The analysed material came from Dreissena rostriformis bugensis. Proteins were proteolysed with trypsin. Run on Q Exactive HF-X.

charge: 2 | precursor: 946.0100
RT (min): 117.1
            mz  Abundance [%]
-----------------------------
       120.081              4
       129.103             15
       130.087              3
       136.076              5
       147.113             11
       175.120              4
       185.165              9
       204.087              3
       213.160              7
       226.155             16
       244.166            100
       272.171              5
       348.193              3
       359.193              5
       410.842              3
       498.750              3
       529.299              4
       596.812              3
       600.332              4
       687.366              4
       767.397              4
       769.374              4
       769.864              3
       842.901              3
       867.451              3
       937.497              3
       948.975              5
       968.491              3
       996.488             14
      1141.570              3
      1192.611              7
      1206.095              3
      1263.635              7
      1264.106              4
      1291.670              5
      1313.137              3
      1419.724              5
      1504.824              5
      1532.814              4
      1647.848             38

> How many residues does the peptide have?
17 amino acid residues.

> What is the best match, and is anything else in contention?
RFGPYFVEPVVAGLDPK, 0.99

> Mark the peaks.
y2 = 244.166 | b15 = 1647.848 | y2-H2O = 226.155 | y1-H2O = 129.103 | b8 = 996.488 | y1 = 147.113 | b10 = 1192.611 | b11 = 1291.670 | imm Y = 136.076 | b13 = 1419.724 | y3 = 359.193 | a14 = 1504.824 | b14 = 1532.814 | y5 = 529.299 | y6 = 600.332 | imm F = 120.081 | prec-NH3^2 = 937.497 | y1-NH3 = 130.087 | b8^2 = 498.750 | a8 = 968.491 | b10^2 = 596.812 | b7 = 867.451

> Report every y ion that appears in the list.
y1, y2, y3, y5 and y6.